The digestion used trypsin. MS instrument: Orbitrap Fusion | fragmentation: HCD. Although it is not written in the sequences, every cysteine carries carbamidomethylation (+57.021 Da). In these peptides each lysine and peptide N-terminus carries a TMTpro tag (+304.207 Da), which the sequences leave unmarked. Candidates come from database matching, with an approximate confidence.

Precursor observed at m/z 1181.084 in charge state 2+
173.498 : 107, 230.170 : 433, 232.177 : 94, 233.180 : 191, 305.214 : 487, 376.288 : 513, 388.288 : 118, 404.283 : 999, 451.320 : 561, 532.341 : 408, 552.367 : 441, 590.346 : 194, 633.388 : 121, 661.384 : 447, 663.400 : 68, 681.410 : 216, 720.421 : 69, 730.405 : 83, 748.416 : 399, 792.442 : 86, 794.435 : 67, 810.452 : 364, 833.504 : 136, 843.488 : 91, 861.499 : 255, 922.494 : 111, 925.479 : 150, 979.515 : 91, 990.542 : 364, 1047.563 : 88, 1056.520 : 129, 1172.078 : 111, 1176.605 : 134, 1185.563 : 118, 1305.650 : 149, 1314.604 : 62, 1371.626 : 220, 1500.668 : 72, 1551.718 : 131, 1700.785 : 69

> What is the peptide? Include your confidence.
VQESLEGEEMDEETK
Estimated confidence: confident
Other contenders: -

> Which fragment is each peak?
| m/z | ion |
|---|---|
| 305.214 | whole tag |
| 376.288 | a1 |
| 404.283 | b1 |
| 451.320 | y1 |
| 532.341 | b2 |
| 552.367 | y2 |
| 633.388 | a3 |
| 661.384 | b3 |
| 663.400 | y3-18 |
| 681.410 | y3 |
| 720.421 | a4 |
| 730.405 | b4-18 |
| 748.416 | b4 |
| 792.442 | y4-18 |
| 810.452 | y4 |
| 833.504 | a5 |
| 843.488 | b5-18 |
| 861.499 | b5 |
| 925.479 | y5 |
| 990.542 | b6 |
| 1047.563 | b7 |
| 1056.520 | y6 |
| 1172.078 | precursor-18(2+) |
| 1176.605 | b8 |
| 1185.563 | y7 |
| 1305.650 | b9 |
| 1314.604 | y8 |
| 1371.626 | y9 |
| 1500.668 | y10 |
| 1551.718 | b11 |
| 1700.785 | y12 |

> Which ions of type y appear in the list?
y1, y2, y3, y4, y5, y6, y7, y8, y9, y10 and y12.